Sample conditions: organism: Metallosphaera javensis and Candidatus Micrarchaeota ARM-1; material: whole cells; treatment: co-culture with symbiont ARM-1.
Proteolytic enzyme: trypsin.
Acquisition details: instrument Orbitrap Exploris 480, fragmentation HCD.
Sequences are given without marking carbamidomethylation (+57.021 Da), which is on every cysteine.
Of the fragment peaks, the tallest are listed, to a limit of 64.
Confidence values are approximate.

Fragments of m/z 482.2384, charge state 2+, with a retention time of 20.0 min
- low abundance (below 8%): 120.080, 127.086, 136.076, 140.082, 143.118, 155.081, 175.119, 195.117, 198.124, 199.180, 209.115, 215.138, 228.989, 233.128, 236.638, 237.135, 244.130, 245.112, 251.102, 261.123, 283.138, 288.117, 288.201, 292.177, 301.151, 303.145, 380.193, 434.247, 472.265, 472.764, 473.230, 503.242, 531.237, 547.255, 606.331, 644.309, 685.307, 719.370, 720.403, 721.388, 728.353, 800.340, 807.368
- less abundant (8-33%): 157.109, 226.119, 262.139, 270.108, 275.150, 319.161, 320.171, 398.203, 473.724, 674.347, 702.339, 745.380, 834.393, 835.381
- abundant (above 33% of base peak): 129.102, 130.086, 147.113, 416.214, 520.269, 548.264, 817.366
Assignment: RYPMPGDK 99%
Modified residues: none; Intensity explained: 83%; Cleavages seen: 7 of 7; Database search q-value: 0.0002
Peak identities:
147.113,y1
262.139,y2
319.161,y3
416.214,y4
547.255,y5
644.309,y6
807.368,y7
320.171,b2
548.264,b4
702.339,b6
817.366,b7
129.102,y1-H2O
130.086,y1-NH3
244.130,y2-H2O
245.112,y2-NH3
301.151,y3-H2O
398.203,y4-H2O
303.145,b2-NH3
531.237,b4-NH3
685.307,b6-NH3
800.340,b7-NH3
292.177,a2
520.269,a4
674.347,a6
473.230,precursor-H2O 2+
473.724,precursor-NH3 2+
127.086,PG-CO internal
155.081,PG internal
233.128,YP-CO internal
261.123,YP internal
270.108,PGD internal
136.076,imm Y